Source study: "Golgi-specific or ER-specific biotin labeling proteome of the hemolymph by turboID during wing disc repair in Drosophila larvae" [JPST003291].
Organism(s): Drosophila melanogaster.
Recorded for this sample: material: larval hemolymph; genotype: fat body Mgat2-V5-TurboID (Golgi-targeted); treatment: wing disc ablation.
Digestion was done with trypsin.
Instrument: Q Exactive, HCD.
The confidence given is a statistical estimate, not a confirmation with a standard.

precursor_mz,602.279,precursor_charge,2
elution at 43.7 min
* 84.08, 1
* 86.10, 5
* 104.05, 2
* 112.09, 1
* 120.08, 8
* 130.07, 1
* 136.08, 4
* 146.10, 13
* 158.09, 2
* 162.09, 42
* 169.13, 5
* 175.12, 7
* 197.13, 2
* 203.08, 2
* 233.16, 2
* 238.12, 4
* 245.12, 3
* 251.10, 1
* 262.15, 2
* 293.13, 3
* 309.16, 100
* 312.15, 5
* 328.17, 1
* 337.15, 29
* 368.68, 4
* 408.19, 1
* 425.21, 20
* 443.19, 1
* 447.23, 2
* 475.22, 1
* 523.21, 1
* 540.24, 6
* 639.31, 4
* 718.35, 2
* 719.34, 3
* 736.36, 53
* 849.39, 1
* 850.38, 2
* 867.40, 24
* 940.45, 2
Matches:
* (+26)-FYMPVDYSR (probable)
Modified residues: an acetaldehyde adduct on the N-terminus
Monoisotopic mass: 1202.5430 Da
Intensity explained: 83%
Backbone bonds with an ion: 7 of 8
Observed mass: 1202.543 Da
Stretches of unproven order: F1-Y2
Peaks accounted for: a2 = 309.16; y6 = 736.36; b2 = 337.15; y7 = 867.40; y3 = 425.21; a1 = 146.10; imm. F = 120.08; y1 = 175.12; y4 = 540.24; internal PVD = 312.15; internal PV-CO = 169.13; y6²⁺ = 368.68; y5 = 639.31; imm. Y = 136.08; y6-NH3 = 719.34; y2-NH3 = 245.12; y6-H2O = 718.35; internal PV = 197.13; y2 = 262.15; y7-NH3 = 850.38; imm. M = 104.05; y1-NH3 = 158.09; y4-NH3 = 523.21; internal PVDY = 475.22; y7-H2O = 849.39; internal MPV = 328.17; internal YS = 251.10; internal MPVD = 443.19; imm. R-NH3 = 112.09; y3-NH3 = 408.19